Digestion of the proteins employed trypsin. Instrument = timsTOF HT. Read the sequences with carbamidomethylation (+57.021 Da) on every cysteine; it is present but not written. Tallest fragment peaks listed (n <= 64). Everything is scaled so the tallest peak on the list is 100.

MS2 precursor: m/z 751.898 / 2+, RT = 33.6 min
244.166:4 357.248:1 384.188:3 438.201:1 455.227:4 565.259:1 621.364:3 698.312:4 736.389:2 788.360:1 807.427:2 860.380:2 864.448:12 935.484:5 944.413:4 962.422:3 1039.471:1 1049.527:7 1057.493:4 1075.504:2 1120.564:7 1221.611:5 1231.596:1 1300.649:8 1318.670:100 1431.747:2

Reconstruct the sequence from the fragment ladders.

The uncharged mass of the precursor at m/z 751.898 (2+) is 1501.781 Da.

The y series is read from the C-terminus and starts from water plus a proton (19.018):
y2 244.166: +225.148 = a gap, perhaps K + P
y3 357.248: +113.082 = L/I
y5 621.364: +264.116 = a gap, perhaps T + Y
y6 736.389: +115.025 = D
y7 807.427: +71.038 = A
y8 864.448: +57.021 = G
y9 935.484: +71.036 = A
y10 1049.527: +114.043 = N
y11 1120.564: +71.037 = A
y12 1221.611: +101.047 = T
y13 1318.670: +97.059 = P
y14 1431.747: +113.077 = L/I
Intact peptide (MH+) less the final y ion: 71.04 = A

Result: ALPTANAGAD{264.116}L{225.148}, incomplete where a mass is shown. Mass does not tell L from I, so L stands for either.

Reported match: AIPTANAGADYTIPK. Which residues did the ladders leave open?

The gap of 264.116 is YT, calculated 264.111.
The gap of 225.148 is PK, calculated 225.148.
Its calculated mass is 1501.778 Da, and the precursor gives 1501.781.

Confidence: confident
Fragment matches: 244.17: y2+ | 357.25: y3+ | 384.19: internal PTAN | 455.23: internal PTANA | 621.36: y5+ | 736.39: y6+ | 807.43: y7+ | 864.45: y8+ | 935.48: y9+ | 1049.53: y10+ | 1120.56: y11+ | 1221.61: y12+ | 1300.65: y13-H2O+ | 1318.67: y13+ | 1431.75: y14+